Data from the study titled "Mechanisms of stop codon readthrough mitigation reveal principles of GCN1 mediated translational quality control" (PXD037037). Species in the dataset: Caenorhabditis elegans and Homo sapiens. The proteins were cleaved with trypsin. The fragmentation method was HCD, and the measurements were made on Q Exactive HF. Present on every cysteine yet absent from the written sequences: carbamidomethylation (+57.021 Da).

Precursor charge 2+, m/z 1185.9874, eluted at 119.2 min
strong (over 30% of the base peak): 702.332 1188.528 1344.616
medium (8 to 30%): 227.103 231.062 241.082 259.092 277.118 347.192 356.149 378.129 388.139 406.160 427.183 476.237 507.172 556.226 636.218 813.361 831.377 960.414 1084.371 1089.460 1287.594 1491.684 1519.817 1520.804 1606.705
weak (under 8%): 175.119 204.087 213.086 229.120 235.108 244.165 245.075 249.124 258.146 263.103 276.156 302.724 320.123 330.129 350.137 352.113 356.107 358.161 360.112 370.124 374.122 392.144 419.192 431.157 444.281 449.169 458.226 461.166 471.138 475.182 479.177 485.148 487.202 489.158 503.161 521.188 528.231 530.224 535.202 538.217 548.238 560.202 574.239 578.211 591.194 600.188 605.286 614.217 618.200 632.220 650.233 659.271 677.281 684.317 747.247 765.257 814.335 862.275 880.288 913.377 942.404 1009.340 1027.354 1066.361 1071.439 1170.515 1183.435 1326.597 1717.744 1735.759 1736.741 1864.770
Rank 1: DDFEEEDFGVVEEEPEEAEK
Estimated confidence: 99%
Molecular formula: C101H143N21O45
Calculated monoisotopic mass: 2369.9547 Da
Matched intensity: 82%
Protein's organism: Caenorhabditis elegans
Residues the ladder does not order: E19-K20
Assignments: EP internal at 227.103; VE internal at 229.120; b2 at 231.062; DF-CO internal at 235.108; EE-H2O internal at 241.082; ED internal at 245.075; FE-CO internal at 249.124; y2-H2O at 258.146; EE internal at 259.092; DF internal at 263.103; y2 at 276.156; FE internal at 277.118; DFG internal at 320.123; EEA internal at 330.129; y3 at 347.192; a3 at 350.137; EED-H2O internal at 356.107; VEE internal at 358.161; EED internal at 374.122; b3 at 378.129; DFE internal at 392.144; FEE internal at 406.160; DFGV internal at 419.192; PEEA internal at 427.183; EDFG internal at 449.169; y4-H2O at 458.226; y4 at 476.237; a4 at 479.177; VEEE internal at 487.202; b4-H2O at 489.158; EEED internal at 503.161; b4 at 507.172; DFEE internal at 521.188; FEEE internal at 535.202; PEEAE internal at 556.226; y5 at 605.286; b5-H2O at 618.200; b5 at 636.218; y6-H2O at 684.317; y6 at 702.332; b6-H2O at 747.247; b6 at 765.257; y7-H2O at 813.361; y7-NH3 at 814.335; y7 at 831.377; b7-H2O at 862.275; b7 at 880.288; y8-H2O at 942.404; y8 at 960.414; b8-H2O at 1009.340; b8 at 1027.354; b9-H2O at 1066.361; y9-H2O at 1071.439; b9 at 1084.371; y9 at 1089.460; y10-H2O at 1170.515; b10 at 1183.435; y10 at 1188.528; y11 at 1287.594; y12-H2O at 1326.597; y12 at 1344.616; y13 at 1491.684; y14 at 1606.705; y15-H2O at 1717.744; y15 at 1735.759